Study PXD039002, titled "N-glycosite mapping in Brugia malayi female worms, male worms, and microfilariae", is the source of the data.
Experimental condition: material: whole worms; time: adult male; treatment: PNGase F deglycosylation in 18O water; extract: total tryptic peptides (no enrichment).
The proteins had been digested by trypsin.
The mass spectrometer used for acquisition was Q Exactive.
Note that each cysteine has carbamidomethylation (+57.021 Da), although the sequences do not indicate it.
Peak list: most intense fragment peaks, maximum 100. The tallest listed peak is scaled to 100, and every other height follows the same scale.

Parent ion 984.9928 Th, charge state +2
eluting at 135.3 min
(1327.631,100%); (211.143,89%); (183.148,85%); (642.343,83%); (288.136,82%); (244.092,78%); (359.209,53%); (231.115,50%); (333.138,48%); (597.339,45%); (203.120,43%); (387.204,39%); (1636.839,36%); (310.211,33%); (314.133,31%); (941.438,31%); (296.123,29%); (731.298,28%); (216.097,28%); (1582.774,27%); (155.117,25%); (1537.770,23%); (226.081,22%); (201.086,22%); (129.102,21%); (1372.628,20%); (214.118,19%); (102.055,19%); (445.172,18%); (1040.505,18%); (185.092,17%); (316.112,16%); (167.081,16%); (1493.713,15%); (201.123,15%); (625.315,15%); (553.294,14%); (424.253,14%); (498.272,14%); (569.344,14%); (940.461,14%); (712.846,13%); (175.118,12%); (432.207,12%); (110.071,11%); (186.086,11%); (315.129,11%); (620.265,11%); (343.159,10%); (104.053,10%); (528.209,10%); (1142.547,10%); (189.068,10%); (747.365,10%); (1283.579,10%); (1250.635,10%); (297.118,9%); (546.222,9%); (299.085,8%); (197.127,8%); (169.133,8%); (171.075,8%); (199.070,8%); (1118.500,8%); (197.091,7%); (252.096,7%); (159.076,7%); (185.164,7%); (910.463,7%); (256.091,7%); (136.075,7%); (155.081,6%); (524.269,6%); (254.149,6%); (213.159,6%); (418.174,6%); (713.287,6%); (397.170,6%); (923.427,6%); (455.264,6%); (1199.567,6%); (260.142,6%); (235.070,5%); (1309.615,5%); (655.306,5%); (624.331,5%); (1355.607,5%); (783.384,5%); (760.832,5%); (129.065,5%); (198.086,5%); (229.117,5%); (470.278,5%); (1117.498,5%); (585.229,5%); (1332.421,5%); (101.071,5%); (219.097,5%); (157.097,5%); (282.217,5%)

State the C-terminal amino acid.
Alanine, symbol A.

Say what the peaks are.
1327.631 b13 | 642.343 y6 | 288.136 b3 | 359.209 a4 | 231.115 b2 | 333.138 y3 | 597.339 b6 | 203.120 a2 | 387.204 b4 | 1636.839 b16 | 310.211 internal VPL | 314.133 internal PSE | 296.123 internal PSE-H2O | 1582.774 y15 | 1537.770 b15 | 201.086 y2-H2O | 1372.628 y13 | 102.055 immonium E | 445.172 internal PSEM | 316.112 y3-NH3 | 625.315 y6-NH3 | 553.294 internal PLVNE | 424.253 internal PLVN | 569.344 a6 | 432.207 y4 | 315.129 y3-H2O | 343.159 internal VNE | 104.053 immonium M | 1142.547 b11 | 546.222 internal PSEMT | 910.463 b9 | 524.269 internal PLPSE | 254.149 internal GVP | 418.174 internal MTGQ | 1199.567 b12 | 260.142 a3 | 1309.615 b13-H2O | 655.306 internal PLPSEM | 624.331 y6-H2O | 1355.607 y13-NH3 | 101.071 immonium Q | 219.097 y2

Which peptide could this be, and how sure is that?
VMGVPLPSEMTGQPLVNEA
Certainty: 99%
Other contenders: n/a

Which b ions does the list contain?
b2, b3, b4, b6, b9, b11, b12, b13, b15 and b16.

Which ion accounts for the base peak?
It is b13 at m/z 1327.631: the first 13 residues (VMGVPLPSEMTGQ), charge 1+.

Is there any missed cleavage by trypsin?
Zero missed sites.